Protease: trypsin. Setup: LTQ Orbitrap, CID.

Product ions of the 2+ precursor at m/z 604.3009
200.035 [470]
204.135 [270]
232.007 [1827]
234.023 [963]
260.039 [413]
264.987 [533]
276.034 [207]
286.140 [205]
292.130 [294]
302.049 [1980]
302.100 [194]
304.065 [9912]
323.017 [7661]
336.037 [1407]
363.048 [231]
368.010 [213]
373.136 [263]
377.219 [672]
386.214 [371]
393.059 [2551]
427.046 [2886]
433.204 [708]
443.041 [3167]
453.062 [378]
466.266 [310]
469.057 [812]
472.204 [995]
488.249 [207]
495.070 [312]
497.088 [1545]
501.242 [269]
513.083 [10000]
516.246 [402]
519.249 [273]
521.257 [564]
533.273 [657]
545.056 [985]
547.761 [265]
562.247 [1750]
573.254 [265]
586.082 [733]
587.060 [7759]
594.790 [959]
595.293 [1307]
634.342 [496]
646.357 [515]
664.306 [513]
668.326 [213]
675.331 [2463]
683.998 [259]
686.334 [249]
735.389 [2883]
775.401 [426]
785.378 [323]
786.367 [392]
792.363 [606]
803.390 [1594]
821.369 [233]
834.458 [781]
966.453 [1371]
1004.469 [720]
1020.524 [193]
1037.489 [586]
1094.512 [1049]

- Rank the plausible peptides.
  1) IGAYQIENDGK (prob. 99%)

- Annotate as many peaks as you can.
  y(2)+: 204.135
y(4)+: 433.204
b(5)-NH3+: 516.246
y(9)++: 519.249
b(5)+: 533.273
y(10)++: 547.761
y(5)+: 562.247
parent-H2O++: 595.293
b(6)+: 646.357
y(6)+: 675.331
b(7)+: 775.401
y(7)-H2O+: 785.378
y(7)-NH3+: 786.367
y(7)+: 803.390
y(8)+: 966.453
b(9)+: 1004.469
y(9)+: 1037.489
y(10)+: 1094.512

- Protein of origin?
  Translation initiation factor IF-2 (infB, P65133), residues 246 to 256.